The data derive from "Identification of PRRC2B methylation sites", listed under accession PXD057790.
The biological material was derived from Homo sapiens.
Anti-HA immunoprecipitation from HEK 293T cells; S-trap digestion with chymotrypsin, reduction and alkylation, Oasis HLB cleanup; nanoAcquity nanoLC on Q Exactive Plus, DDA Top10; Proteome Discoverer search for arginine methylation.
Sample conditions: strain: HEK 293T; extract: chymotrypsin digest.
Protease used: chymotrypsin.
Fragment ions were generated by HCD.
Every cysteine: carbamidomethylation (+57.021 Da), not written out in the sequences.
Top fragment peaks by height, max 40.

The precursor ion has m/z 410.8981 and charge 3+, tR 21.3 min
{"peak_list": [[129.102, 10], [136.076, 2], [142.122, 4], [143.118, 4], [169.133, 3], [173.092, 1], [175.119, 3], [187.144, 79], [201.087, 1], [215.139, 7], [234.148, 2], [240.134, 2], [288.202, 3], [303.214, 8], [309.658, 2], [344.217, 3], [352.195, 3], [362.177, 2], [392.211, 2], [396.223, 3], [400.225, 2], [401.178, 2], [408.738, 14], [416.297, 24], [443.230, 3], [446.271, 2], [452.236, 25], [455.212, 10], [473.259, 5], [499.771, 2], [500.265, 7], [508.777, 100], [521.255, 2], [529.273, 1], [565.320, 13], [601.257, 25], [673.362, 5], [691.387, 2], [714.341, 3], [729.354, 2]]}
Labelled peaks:
* 288.202 = y2
* 416.297 = y3
* 344.217 = y5(2+)
* 408.738 = y6(2+)
* 473.259 = y7(2+)
* 508.777 = y8(2+)
* 565.320 = y9(2+)
* 215.139 = b2
* 400.225 = y6-NH3(2+)
* 499.771 = y8-H2O(2+)
* 500.265 = y8-NH3(2+)
* 187.144 = a2
* 173.092 = AE-CO internal
* 201.087 = AE internal
* 401.178 = ERD internal
* 529.273 = ERDK internal
Peptide: TIAEERDKRL (firm, 99%)
Mods: none; Monoisotopic mass: 1229.6728 Da; Precursor mass error: -0.3 ppm; Matched intensity: 68%; Bonds covered: 7 of 9; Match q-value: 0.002; Stretches of unproven order: R6-D7, R9-L10